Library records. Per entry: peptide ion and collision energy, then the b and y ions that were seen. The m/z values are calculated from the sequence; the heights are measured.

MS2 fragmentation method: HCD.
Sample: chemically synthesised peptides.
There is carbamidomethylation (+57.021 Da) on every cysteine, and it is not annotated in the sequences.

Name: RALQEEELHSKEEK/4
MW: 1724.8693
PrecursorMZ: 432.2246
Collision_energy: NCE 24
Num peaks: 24
147.113 60 y1
171.118 20 b3^2
228.146 849 b2
235.148 150 b4^2
276.155 130 y2
299.669 30 b5^2
310.666 20 y5^2
341.230 969 b3
376.856 10 y9^3
379.196 120 y6^2
405.198 20 y3
435.738 190 y7^2
462.556 20 y11^3
469.288 450 b4
500.259 400 y8^2
533.293 20 y4
564.780 709 y9^2
598.331 140 b5
629.302 999 y10^2
693.331 50 y11^2
727.373 20 b6
757.384 90 y6
870.468 30 y7
999.511 10 y8

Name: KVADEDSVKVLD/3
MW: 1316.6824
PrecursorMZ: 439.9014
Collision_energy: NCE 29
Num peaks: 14
134.045 999 y1
228.171 159 b2
247.129 159 y2
299.208 91 b3
474.292 431 y4
536.288 250 b10^2
543.277 250 b5
592.830 91 b11^2
658.304 272 b6
660.393 136 y6
745.336 91 b7
775.420 45 y7
844.405 250 b8
972.500 68 b9

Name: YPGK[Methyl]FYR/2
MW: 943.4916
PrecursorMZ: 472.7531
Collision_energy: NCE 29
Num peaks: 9
175.119 40 y1
261.123 30 b2
314.184 20 y4^2
342.695 50 y5^2
391.221 999 y6^2
485.251 60 y3
627.361 30 y4
684.383 200 y5
781.436 120 y6

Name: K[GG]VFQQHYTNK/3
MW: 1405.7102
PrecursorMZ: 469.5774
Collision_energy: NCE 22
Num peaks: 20
147.113 70 y1
261.156 30 y2
331.666 50 y5^2
342.214 150 b2
362.203 50 y3
395.696 30 y6^2
441.733 110 b6^2
459.725 80 y7^2
489.282 50 b3
523.264 50 b7^2
525.267 190 y4
533.259 999 y8^2
573.788 60 b8^2
582.793 210 y9^2
617.341 40 b4
630.810 130 b9^2
662.326 100 y5
745.399 30 b5
790.384 30 y6
1065.511 10 y8

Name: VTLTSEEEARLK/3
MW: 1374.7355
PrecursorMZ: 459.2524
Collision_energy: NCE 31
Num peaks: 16
147.113 170 y1
201.123 350 b2
260.197 40 y2
373.214 30 y6^2
416.298 40 y3
437.735 50 y7^2
481.251 360 y8^2
487.335 190 y4
531.775 889 y9^2
588.317 999 y10^2
616.378 180 y5
638.841 819 y11^2
745.420 230 y6
874.463 180 y7
961.495 390 y8
1062.543 330 y9